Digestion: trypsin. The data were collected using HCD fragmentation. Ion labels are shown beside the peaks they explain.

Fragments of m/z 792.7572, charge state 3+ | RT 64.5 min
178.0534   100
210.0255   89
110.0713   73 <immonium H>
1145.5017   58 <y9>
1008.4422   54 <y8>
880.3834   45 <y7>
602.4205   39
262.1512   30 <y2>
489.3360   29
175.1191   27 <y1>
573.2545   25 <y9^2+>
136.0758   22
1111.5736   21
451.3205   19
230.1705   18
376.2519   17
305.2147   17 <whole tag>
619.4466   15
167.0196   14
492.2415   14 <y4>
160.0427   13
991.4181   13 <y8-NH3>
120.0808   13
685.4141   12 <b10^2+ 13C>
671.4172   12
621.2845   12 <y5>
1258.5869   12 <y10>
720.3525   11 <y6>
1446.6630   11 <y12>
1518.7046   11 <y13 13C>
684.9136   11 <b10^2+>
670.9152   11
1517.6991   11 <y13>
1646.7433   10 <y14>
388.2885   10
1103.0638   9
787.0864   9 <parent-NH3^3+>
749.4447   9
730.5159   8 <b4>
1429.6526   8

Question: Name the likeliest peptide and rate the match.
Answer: ALLK[+304.2071]EASTIHQC[+57.0215]VETESR, firm, 99%

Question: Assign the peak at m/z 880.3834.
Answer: Peak at m/z 880.3834, assigned y7: the last 7 residues (CVETESR), charge 1+.

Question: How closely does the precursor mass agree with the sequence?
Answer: The calculated m/z equals 792.7553; accordingly, the error equals +2.4 ppm.